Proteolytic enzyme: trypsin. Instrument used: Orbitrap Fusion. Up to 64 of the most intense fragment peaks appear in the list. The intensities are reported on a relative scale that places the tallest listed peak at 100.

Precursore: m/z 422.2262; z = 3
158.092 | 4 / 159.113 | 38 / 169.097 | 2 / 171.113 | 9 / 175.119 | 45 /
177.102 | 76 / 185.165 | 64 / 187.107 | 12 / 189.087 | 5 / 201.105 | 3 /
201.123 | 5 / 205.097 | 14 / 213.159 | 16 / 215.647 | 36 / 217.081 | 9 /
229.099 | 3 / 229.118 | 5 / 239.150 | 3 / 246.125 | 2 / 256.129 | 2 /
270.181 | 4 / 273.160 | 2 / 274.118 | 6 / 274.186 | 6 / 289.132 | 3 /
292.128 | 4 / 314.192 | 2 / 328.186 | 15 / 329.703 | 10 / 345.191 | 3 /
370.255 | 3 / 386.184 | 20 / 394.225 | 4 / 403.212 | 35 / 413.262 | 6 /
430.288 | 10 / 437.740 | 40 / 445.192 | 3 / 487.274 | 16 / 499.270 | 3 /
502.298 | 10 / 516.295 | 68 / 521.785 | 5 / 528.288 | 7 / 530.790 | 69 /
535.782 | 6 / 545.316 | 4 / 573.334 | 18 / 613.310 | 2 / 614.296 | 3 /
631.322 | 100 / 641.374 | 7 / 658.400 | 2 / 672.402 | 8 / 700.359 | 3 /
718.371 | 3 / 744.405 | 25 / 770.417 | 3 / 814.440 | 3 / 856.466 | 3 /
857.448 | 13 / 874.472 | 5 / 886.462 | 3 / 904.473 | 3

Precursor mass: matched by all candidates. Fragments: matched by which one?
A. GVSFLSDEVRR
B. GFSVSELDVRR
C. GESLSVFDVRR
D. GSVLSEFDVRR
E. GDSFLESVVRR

B, peptide GFSVSELDVRR.

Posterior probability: 99%
Peak annotations:
* 158.092 = y1-NH3
* 159.113 = int SV-CO
* 169.097 = int SV-H2O
* 175.119 = y1
* 177.102 = a2
* 187.107 = int SV
* 189.087 = int SE-CO
* 201.123 = int LD-CO
* 205.097 = b2
* 215.647 = y3²⁺
* 217.081 = int SE
* 229.118 = int LD
* 273.160 = y4²⁺
* 274.118 = b3-H2O
* 292.128 = b3
* 314.192 = y2-NH3
* 328.186 = int LDV
* 329.703 = y5²⁺
* 394.225 = y6²⁺
* 413.262 = y3-NH3
* 430.288 = y3
* 437.740 = y7²⁺
* 445.192 = int SELD
* 487.274 = y8²⁺
* 521.785 = y9-H2O²⁺
* 528.288 = y4-NH3
* 530.790 = y9²⁺
* 545.316 = y4
* 641.374 = y5-NH3
* 658.400 = y5
* 770.417 = y6-NH3
* 856.466 = y7-H2O
* 857.448 = y7-NH3
* 874.472 = y7
Probable co-eluting peptide: GLVAVLDR [z=2] - b2 171.113, b3 270.181, y4 502.298, y5 573.334, y6 672.402